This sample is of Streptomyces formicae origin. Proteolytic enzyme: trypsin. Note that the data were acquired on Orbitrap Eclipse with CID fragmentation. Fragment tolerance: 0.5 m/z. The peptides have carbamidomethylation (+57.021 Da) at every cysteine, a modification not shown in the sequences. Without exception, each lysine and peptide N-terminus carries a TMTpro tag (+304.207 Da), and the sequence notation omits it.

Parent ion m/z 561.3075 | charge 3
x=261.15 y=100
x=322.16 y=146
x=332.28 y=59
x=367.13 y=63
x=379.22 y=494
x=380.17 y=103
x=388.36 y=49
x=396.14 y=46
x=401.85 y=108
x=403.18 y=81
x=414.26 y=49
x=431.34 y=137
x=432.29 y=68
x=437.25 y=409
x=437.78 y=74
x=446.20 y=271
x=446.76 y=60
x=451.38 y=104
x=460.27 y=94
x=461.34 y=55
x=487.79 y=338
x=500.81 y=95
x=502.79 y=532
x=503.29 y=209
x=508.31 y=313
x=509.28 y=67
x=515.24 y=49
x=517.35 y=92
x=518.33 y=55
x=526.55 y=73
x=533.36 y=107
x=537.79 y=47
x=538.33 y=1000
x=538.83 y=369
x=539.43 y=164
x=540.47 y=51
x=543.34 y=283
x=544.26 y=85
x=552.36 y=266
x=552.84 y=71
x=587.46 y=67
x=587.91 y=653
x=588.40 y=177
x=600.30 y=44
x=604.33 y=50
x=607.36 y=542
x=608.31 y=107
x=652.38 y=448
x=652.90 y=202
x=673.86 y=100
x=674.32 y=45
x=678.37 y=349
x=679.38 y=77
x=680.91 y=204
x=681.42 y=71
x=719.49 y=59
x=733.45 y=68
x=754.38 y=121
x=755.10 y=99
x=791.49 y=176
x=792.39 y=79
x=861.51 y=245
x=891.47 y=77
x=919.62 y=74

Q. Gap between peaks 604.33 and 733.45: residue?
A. Gap of 129.12 observed, consistent with residue mass 129.04 for glutamate (E).

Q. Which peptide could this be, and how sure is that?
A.
1) DALESALAVEGFR (confidence 99%)

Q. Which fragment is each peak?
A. 322.16 [y2] | 379.22 [y3] | 508.31 [y4] | 607.36 [y5] | 678.37 [y6] | 791.49 [y7] | 604.33 [b3] | 733.45 [b4] | 891.47 [b6] | 446.20 [b6²⁺] | 502.79 [b7²⁺] | 538.33 [b8²⁺] | 587.91 [b9²⁺] | 652.38 [b10²⁺] | 680.91 [b11²⁺] | 754.38 [b12²⁺] | 437.25 [b6-H2O²⁺] | 380.17 [y3+i] | 509.28 [y4+i] | 608.31 [y5+i] | 679.38 [y6+i] | 792.39 [y7+i]